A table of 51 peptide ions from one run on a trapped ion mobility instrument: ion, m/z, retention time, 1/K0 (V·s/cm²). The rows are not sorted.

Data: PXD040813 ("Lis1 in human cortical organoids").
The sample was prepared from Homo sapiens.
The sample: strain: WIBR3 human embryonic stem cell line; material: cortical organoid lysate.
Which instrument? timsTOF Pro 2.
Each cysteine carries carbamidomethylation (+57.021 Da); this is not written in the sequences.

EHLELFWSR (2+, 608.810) RT 52.9 min; 1/K0 = 0.884
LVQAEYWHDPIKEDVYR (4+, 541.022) RT 51.1 min; 1/K0 = 0.797
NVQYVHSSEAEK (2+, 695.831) RT 8.0 min; 1/K0 = 0.950
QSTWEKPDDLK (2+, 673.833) RT 21.0 min; 1/K0 = 0.935
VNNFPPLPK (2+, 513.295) RT 40.5 min; 1/K0 = 0.811
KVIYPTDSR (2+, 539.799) RT 10.1 min; 1/K0 = 0.861
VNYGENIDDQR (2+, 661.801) RT 20.6 min; 1/K0 = 0.919
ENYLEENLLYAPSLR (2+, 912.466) RT 69.3 min; 1/K0 = 1.082
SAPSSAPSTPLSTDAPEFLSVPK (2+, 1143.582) RT 64.4 min; 1/K0 = 1.198
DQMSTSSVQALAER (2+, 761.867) RT 40.8 min; 1/K0 = 0.979
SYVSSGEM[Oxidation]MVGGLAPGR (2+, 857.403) RT 49.9 min; 1/K0 = 1.020
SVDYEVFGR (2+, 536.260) RT 40.6 min; 1/K0 = 0.821
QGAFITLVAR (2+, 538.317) RT 50.7 min; 1/K0 = 0.831
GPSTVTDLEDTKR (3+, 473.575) RT 19.2 min; 1/K0 = 0.715
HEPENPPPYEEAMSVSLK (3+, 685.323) RT 48.8 min; 1/K0 = 0.810
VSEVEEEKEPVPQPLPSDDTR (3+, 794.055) RT 37.9 min; 1/K0 = 0.893
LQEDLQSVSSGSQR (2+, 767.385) RT 25.7 min; 1/K0 = 0.968
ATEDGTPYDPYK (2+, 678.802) RT 26.0 min; 1/K0 = 0.891
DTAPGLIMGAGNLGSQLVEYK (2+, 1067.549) RT 74.2 min; 1/K0 = 1.204
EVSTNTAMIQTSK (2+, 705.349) RT 23.9 min; 1/K0 = 0.931
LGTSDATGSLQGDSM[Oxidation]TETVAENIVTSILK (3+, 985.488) RT 91.3 min; 1/K0 = 1.001
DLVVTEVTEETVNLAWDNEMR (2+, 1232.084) RT 93.2 min; 1/K0 = 1.224
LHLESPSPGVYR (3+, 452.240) RT 33.0 min; 1/K0 = 0.731
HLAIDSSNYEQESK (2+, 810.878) RT 21.9 min; 1/K0 = 1.001
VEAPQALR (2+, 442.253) RT 18.6 min; 1/K0 = 0.777
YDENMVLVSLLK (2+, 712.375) RT 74.3 min; 1/K0 = 0.952
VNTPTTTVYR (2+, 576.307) RT 21.3 min; 1/K0 = 0.854
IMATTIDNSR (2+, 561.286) RT 20.4 min; 1/K0 = 0.859
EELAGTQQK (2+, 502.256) RT 5.7 min; 1/K0 = 0.796
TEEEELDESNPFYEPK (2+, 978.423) RT 50.5 min; 1/K0 = 1.084
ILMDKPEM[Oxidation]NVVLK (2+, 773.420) RT 38.5 min; 1/K0 = 1.046
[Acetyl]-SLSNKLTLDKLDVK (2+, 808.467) RT 51.2 min; 1/K0 = 1.050
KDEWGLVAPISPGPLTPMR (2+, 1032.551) RT 69.7 min; 1/K0 = 1.154
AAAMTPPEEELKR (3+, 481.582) RT 24.5 min; 1/K0 = 0.723
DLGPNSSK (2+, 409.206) RT 5.1 min; 1/K0 = 0.733
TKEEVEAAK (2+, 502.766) RT 0.6 min; 1/K0 = 0.789
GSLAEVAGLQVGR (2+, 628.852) RT 48.6 min; 1/K0 = 0.901
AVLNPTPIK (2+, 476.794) RT 30.1 min; 1/K0 = 0.776
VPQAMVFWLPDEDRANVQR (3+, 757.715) RT 64.7 min; 1/K0 = 0.915
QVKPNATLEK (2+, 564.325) RT 8.0 min; 1/K0 = 0.906
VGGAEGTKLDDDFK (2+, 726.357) RT 25.6 min; 1/K0 = 0.960
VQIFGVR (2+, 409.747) RT 43.3 min; 1/K0 = 0.721
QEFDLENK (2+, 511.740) RT 23.8 min; 1/K0 = 0.808
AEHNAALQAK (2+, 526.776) RT 3.6 min; 1/K0 = 0.849
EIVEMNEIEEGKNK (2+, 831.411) RT 32.2 min; 1/K0 = 1.038
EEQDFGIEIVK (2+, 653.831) RT 52.5 min; 1/K0 = 0.934
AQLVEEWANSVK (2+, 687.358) RT 50.9 min; 1/K0 = 0.971
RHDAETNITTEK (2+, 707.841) RT 6.2 min; 1/K0 = 0.933
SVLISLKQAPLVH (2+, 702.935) RT 52.0 min; 1/K0 = 1.006
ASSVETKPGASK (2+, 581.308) RT 2.8 min; 1/K0 = 0.841
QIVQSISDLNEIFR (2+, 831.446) RT 71.9 min; 1/K0 = 1.024